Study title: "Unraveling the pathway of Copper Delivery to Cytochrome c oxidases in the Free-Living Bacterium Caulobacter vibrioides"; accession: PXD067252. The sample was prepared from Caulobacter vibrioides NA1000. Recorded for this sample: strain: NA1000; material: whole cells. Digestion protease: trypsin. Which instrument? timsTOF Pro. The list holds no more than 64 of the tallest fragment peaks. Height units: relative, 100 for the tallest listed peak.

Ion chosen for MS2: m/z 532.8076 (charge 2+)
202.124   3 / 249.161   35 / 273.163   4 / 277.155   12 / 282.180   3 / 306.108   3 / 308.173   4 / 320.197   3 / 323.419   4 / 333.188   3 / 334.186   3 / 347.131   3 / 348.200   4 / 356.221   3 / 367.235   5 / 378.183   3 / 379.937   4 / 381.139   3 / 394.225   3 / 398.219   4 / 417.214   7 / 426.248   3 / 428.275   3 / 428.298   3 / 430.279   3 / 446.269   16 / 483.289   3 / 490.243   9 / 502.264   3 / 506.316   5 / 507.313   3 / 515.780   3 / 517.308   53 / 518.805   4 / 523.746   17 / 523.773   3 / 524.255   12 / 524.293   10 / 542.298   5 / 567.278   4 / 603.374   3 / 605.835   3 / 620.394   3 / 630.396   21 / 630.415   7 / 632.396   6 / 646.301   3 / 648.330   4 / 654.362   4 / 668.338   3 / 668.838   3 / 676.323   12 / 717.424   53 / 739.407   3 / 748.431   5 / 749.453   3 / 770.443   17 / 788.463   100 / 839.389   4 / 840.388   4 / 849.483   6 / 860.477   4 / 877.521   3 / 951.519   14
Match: LYASLALTGR (0.99)
Modified residues: none
Elemental formula: C48H81N13O14
Share of listed intensity explained: 61%
Backbone bonds with an ion: 7 of 9
Source protein: L-serine dehydratase (CCNA_03206, A0A0H3CB11)
Position in protein: 50-59
Neutral mass: 1063.601 Da
Fragment assignments:
202.124   3 = ? / 249.161   35 = a2 / 273.163   4 = ? / 277.155   12 = b2 / 282.180   3 = ? / 306.108   3 = ? / 308.173   4 = ? / 320.197   3 = a3 / 323.419   4 = ? / 333.188   3 = y3 / 334.186   3 = ? / 347.131   3 = ? / 348.200   4 = ? / 356.221   3 = ? / 367.235   5 = ? / 378.183   3 = ? / 379.937   4 = ? / 381.139   3 = ? / 394.225   3 = ? / 398.219   4 = ? / 417.214   7 = b4-H2O / 426.248   3 = ? / 428.275   3 = ? / 428.298   3 = ? / 430.279   3 = ? / 446.269   16 = y4 / 483.289   3 = ? / 490.243   9 = ? / 502.264   3 = ? / 506.316   5 = ? / 507.313   3 = ? / 515.780   3 = ? / 517.308   53 = y5 / 518.805   4 = ? / 523.746   17 = ? / 523.773   3 = ? / 524.255   12 = ? / 524.293   10 = precursor-NH3++ / 542.298   5 = ? / 567.278   4 = ? / 603.374   3 = ? / 605.835   3 = ? / 620.394   3 = ? / 630.396   21 = y6 / 630.415   7 = ? / 632.396   6 = ? / 646.301   3 = ? / 648.330   4 = ? / 654.362   4 = ? / 668.338   3 = ? / 668.838   3 = ? / 676.323   12 = ? / 717.424   53 = y7 / 739.407   3 = ? / 748.431   5 = ? / 749.453   3 = ? / 770.443   17 = y8-H2O / 788.463   100 = y8 / 839.389   4 = ? / 840.388   4 = ? / 849.483   6 = ? / 860.477   4 = ? / 877.521   3 = ? / 951.519   14 = y9